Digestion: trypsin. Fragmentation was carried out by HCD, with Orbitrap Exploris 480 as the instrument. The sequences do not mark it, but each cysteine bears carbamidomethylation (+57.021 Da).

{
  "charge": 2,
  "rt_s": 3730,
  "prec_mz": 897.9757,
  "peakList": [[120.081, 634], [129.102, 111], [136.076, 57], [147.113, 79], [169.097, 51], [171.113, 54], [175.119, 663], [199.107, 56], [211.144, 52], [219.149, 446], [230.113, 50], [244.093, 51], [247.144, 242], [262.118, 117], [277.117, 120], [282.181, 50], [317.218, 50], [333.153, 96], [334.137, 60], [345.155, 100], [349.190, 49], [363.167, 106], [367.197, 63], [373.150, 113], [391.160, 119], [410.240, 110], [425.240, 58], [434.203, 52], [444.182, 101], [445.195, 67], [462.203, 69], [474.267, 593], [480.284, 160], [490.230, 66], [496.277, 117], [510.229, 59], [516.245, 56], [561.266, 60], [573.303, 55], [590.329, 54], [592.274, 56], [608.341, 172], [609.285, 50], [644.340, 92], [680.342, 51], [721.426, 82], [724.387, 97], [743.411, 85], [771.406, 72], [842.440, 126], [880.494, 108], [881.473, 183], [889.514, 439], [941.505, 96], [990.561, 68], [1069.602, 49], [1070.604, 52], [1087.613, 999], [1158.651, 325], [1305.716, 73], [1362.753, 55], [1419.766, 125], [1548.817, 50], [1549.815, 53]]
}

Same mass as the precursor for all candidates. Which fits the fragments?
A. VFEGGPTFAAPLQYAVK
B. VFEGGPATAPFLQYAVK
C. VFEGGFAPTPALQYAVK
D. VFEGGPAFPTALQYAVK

C (VFEGGFAPTPALQYAVK).

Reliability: 0.99
Fragment ions: 147.113: y1, 317.218: y3, 480.284: y4, 608.341: y5, 721.426: y6, 889.514: y8, 990.561: y9, 1087.613: y10, 1158.651: y11, 1305.716: y12, 1362.753: y13, 1419.766: y14, 1548.817: y15, 247.144: b2, 490.230: b5, 129.102: y1-H2O, 1069.602: y10-H2O, 219.149: a2, 169.097: internal-AP, 171.113: internal-AV, 199.107: internal-PT, 244.093: internal-EGG, 262.118: internal-GGF, 277.117: internal-FE, 282.181: internal-PAL, 334.137: internal-FEG, 363.167: internal-QYA, 367.197: internal-APTP, 391.160: internal-FEGG, 410.240: internal-PALQ, 573.303: internal-PALQY, 644.340: internal-PALQYA, 120.081: imm(F), 136.076: imm(Y), 1070.604: y10-H2O iso1, 1549.815: y15 iso1